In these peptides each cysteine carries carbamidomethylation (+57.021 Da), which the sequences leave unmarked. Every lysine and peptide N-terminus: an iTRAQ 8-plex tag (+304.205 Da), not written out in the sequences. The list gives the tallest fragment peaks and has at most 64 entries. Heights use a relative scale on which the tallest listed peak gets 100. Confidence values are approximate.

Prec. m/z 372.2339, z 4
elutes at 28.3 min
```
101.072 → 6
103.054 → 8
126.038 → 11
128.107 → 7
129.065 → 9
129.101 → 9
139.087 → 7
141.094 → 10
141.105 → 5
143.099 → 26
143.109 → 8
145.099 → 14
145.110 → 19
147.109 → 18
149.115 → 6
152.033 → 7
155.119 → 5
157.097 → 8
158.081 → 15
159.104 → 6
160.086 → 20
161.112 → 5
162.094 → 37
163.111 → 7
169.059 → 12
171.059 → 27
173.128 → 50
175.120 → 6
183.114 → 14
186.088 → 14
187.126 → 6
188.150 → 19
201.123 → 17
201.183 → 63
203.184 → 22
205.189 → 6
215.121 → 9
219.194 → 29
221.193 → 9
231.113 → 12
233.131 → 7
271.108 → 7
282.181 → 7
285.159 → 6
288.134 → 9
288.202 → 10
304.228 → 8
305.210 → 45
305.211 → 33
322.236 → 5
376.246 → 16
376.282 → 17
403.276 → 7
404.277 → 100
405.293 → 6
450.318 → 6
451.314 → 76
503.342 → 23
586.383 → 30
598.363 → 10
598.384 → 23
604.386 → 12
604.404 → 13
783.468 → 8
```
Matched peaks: 451.31 (y1 +K) | 598.38 (y2 +F) | 783.47 (y4 +GQ) | 404.28 (b1 +V) | 503.34 (b2 +V) | 604.40 (b3 +T) | 586.38 (b3-H2O) | 376.28 (a1) | 305.21 (cleaved tag)
Sequence: VVTVGQFK 0.99
Modified residues: only the fixed ones | Intensity explained: 30% | Cleavages seen: 6 of 7 | Protein match: Vacuolar protein sorting-associated protein 29 (Vps29, Q9QZ88) | Organism: Mus musculus | Order not shown by the fragments: G5-Q6

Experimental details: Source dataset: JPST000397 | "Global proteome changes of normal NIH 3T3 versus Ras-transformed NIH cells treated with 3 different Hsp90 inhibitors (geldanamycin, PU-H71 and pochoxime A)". Taxonomy: Mus musculus. The sample: material: cultured fibroblast cells; time: 24 h treatment; medium: DMEM with 10% fetal bovine serum; mixed in run: normal NIH-3T3 and Ras-transformed NIH-3T3 cells treated with vehicle (DMSO), geldanamycin, PU-H71 or pochoxime A. Enzyme: trypsin. Instrument for these spectra: TripleTOF 5600.